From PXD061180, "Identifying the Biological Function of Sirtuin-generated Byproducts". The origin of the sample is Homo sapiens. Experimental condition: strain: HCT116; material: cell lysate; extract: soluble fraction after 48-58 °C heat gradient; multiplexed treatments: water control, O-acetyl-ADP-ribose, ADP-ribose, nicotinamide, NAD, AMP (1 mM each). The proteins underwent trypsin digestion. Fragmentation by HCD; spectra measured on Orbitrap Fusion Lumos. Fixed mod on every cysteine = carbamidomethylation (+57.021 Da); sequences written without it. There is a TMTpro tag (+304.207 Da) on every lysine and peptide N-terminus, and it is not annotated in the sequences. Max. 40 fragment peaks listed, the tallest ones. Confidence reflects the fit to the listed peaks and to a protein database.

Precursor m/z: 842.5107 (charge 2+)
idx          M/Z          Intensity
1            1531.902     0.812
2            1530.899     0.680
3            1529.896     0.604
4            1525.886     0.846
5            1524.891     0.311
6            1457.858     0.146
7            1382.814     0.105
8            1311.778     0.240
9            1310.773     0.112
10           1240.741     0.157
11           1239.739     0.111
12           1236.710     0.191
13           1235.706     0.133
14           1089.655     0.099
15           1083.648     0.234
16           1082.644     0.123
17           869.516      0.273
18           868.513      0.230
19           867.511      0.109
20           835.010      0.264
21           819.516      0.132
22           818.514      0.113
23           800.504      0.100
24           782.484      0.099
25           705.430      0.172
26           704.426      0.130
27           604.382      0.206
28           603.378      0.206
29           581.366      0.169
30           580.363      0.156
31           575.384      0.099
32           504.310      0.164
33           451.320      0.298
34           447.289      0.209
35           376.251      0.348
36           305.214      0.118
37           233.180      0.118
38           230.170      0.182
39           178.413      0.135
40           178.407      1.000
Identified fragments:
451.320: y1 +K
580.363: y2 +E
867.511: y5 +SSI
376.251: b1 +A
447.289: b2 +A
504.310: b3 +G
603.378: b4 +V
704.426: b5 +T
575.384: a4
305.214: intact tag
Sequences that fit:
1) AAGVTISSIEK: 99%
Modifications: only the fixed ones; Precursor mass error: +0.3 ppm; Share of listed intensity explained: 18%; From protein: Pyrroline-5-carboxylate reductase 1, mitochondrial (PYCR1, P32322); Residues: 96-106; Taxon: Homo sapiens; Precursor neutral mass: 1683.007 Da; Termini: one end was not made by the enzyme; Order not shown by the fragments: S7-I9